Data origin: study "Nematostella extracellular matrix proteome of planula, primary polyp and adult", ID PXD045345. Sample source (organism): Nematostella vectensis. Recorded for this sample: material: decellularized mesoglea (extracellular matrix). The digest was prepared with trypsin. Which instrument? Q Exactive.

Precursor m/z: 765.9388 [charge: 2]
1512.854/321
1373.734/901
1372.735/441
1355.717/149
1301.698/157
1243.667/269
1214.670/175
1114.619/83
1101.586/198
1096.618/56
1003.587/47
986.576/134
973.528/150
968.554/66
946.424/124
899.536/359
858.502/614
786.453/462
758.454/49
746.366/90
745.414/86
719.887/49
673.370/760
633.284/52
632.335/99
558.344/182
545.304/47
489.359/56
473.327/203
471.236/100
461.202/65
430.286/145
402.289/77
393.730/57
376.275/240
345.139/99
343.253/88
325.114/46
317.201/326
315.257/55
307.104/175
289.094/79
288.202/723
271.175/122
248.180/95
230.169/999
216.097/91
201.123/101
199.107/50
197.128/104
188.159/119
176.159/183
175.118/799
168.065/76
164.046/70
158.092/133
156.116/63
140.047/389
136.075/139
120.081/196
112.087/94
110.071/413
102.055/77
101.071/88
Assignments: 175.118 is y1 +R | 288.202 is y2 +I | 545.304 is y4 +QE | 632.335 is y5 +S | 745.414 is y6 +I | 858.502 is y7 +L | 973.528 is y8 +D | 1101.586 is y9 +Q | 1214.670 is y10 +L | 317.201 is b1 +(tmt)-S | 430.286 is b2 +L | 558.344 is b3 +Q | 673.370 is b4 +D | 786.453 is b5 +L | 899.536 is b6 +I | 986.576 is b7 +S | 1114.619 is b8 +Q | 1243.667 is b9 +E | 158.092 is y1-NH3 | 271.175 is y2-NH3 | 968.554 is b7-H2O | 1096.618 is b8-H2O | 402.289 is a2 | 758.454 is a5 | 201.123 is IS internal | 216.097 is SQ internal | 345.139 is SQE internal | 101.071 is immonium Q | 102.055 is immonium E | 112.087 is immonium R-NH3 | 230.169 is whole tag
Sequences that fit:
1. (tmt)-SLQDLISQEIR, probability 99%
Mods: a TMT 6/10/11-plex tag on the N-terminus | Elemental formula: C63[13C]4H116N17[15N]O22 | Precursor mass error: +0.9 ppm | Matched intensity: 59% | Backbone bonds with an ion: 10 of 10 | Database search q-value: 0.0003 | Source protein: G-protein coupled receptors family 1 profile domain-containing protein (NEMVEDRAFT_v1g243917, A7SA90) | Measured neutral mass: 1529.863 Da | Order not fixed by the main ion series: none